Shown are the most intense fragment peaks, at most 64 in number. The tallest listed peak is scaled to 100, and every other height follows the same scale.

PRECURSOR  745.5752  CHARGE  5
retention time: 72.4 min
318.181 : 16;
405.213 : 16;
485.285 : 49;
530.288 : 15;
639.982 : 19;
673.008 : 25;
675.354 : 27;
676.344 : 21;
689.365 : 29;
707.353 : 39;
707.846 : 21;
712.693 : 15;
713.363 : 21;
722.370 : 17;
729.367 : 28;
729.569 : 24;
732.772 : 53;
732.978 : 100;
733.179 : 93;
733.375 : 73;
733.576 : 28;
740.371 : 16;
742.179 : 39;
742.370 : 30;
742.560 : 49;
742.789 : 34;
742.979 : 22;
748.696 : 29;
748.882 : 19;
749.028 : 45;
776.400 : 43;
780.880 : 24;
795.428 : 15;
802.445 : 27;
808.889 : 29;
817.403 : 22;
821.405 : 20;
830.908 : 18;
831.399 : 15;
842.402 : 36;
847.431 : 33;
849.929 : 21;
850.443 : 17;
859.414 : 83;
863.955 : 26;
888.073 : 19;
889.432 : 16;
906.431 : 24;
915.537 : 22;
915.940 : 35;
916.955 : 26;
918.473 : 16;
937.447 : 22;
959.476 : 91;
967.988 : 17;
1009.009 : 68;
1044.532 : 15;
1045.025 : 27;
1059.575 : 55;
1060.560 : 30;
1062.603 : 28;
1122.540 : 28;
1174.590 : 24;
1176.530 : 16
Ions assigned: 676.344 b15+++ | 707.353 y13++ | 732.772 p-CH4SO^5 | 732.978 p-CH4SO^5 13C | 733.179 p-CH4SO^5 13C2 | 733.375 p-CH4SO^5 13C3 | 742.179 p-NH3^5 | 748.882 y14-CH4SO++ | 780.880 y14++ | 795.428 b12++ | 802.445 b6 | 842.402 y21+++ | 863.955 b13++ | 888.073 y22+++ | 906.431 y16++ | 915.537 b7 | 1062.603 b8
Candidate: RLQLYQLFHYLNHWNHFGSGYRGSSLNIM[Oxidation]R - 0.90
Modifications: oxidation on M29
Matched intensity: 33%
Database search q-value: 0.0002
Neutral mass: 3722.840 Da

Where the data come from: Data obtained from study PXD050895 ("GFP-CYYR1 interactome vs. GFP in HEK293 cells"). The sample is from Homo sapiens. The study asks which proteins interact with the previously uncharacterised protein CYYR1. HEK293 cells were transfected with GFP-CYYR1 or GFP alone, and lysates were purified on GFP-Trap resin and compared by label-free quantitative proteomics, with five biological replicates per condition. Sample details: strain: HEK293; material: cell lysate; extract: GFP-Trap affinity pull-down. enzyme=trypsin. Which instrument and fragmentation? Q Exactive HF-X and HCD.